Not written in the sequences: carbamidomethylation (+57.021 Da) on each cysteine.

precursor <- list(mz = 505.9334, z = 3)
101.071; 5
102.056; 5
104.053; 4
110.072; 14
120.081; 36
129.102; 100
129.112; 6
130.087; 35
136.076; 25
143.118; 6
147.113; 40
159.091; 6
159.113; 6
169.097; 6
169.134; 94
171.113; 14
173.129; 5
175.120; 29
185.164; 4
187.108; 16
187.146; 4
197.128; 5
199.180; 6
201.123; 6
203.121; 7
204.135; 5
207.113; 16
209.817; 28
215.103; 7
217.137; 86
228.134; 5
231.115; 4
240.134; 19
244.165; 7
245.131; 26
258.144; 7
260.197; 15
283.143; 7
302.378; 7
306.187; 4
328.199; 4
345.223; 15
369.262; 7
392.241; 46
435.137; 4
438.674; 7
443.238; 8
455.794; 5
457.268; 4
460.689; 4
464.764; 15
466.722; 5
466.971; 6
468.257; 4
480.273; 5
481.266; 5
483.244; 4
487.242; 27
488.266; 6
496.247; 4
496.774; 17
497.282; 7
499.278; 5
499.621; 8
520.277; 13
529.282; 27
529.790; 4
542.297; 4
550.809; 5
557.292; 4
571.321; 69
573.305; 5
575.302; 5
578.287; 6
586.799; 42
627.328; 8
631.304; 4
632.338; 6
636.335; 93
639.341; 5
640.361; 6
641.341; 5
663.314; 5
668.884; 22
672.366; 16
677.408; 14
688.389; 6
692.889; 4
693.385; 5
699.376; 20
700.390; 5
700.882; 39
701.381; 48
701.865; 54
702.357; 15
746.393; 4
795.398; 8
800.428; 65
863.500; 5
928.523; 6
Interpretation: LMVDEKTQPEGLR
Confidence: confident
Other candidates: none
Calculated monoisotopic mass: 1514.7763 Da
Mass error: +1.4 ppm
Organism: Homo sapiens
Observed mass: 1514.778 Da
Fragment assignments:
175.120  y1 +R
345.223  y3 +GL
571.321  y5 +PE
699.376  y6 +Q
800.428  y7 +T
928.523  y8 +K
464.764  y8++
529.282  y9++ +E
586.799  y10++ +D
636.335  y11++ +V
701.865  y12++ +M
245.131  b2 +LM
328.199  y3-NH3
520.277  y9-H2O++
578.287  y10-NH3++
627.328  y11-H2O++
217.137  a2
101.071  Q immonium
102.056  E immonium
104.053  M immonium
129.112  R immonium

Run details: The sample is from Homo sapiens. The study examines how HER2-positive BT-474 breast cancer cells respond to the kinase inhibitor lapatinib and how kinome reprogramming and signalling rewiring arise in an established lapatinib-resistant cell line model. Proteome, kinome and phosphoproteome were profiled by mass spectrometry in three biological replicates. The sample: material: cultured breast cancer cells. Proteolysis was carried out with trypsin. The spectra were recorded with HCD fragmentation.